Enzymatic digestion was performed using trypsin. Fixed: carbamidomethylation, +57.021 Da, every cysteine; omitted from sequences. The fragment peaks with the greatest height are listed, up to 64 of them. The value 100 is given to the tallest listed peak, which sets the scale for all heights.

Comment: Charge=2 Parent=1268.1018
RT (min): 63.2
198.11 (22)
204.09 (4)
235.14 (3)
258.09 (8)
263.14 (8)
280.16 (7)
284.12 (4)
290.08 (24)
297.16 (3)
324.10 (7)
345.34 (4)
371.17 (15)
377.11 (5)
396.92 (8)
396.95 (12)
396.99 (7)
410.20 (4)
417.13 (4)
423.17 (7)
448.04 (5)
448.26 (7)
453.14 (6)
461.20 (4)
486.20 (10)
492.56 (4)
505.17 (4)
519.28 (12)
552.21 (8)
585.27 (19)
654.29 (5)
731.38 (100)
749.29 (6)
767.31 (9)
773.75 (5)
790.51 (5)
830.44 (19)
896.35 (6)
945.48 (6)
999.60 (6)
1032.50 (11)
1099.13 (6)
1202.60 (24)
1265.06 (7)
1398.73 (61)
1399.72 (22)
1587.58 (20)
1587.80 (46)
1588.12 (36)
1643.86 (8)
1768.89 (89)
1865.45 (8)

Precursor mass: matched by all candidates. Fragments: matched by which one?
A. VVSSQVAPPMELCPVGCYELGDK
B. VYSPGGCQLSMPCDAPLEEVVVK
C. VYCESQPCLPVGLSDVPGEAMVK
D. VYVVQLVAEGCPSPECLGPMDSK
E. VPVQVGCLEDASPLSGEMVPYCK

Choose C, VYCESQPCLPVGLSDVPGEAMVK. b and y ions matched: 0 for A, 1 for B, 12 for C, 1 for D and 0 for E.

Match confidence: 99%
Matched peaks: 448.26: y4; 731.38: y7; 830.44: y8; 945.48: y9; 1032.50: y10; 1202.60: y12; 1398.73: y14; 1768.89: y17; 263.14: b2; 423.17: b3; 552.21: b4; 767.31: b6; 749.29: b6-H2O; 235.14: a2; 258.09: internal PC; 284.12: internal PGE; 290.08: internal CE; 324.10: internal YC; 371.17: internal PCL; 377.11: internal CES; 453.14: internal YCE; 486.20: internal PGEAM; 505.17: internal CESQ; 585.27: internal PGEAMV